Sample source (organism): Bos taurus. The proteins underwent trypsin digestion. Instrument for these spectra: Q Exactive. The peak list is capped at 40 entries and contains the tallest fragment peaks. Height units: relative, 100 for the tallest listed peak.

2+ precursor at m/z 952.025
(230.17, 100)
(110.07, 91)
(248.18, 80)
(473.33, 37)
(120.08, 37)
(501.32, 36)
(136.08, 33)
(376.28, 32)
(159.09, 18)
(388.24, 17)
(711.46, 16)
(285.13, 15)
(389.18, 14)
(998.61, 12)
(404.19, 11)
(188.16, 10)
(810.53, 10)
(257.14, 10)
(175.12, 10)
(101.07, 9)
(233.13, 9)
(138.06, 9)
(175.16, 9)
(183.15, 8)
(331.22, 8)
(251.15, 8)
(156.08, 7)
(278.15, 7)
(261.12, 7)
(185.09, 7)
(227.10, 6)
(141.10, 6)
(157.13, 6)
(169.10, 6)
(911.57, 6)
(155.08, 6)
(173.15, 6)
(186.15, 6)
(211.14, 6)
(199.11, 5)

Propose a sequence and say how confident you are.
(tmt)-TGIPIVTSPYQIHFT
Confidence: 99%

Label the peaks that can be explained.
m/z 101.07: imm Q
m/z 110.07: imm H
m/z 120.08: imm F
m/z 136.08: imm Y
m/z 183.15: int(IP-CO)
m/z 185.09: int(SP)
m/z 211.14: int(IP)
m/z 230.17: tag ion
m/z 233.13: int(PY-CO)
m/z 251.15: int(IH)
m/z 257.14: int(HF-CO)
m/z 261.12: int(PY)
m/z 285.13: int(HF)
m/z 331.22: b1
m/z 388.24: b2
m/z 389.18: int(PYQ)
m/z 404.19: y3
m/z 473.33: a3
m/z 501.32: b3
m/z 711.46: b5
m/z 810.53: b6
m/z 911.57: b7
m/z 998.61: b8

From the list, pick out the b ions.
b1, b2, b3, b5, b6, b7 and b8.

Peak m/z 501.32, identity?
The annotation at m/z 501.32 is b3, which stands for the first 3 residues (TGI), charge 1+.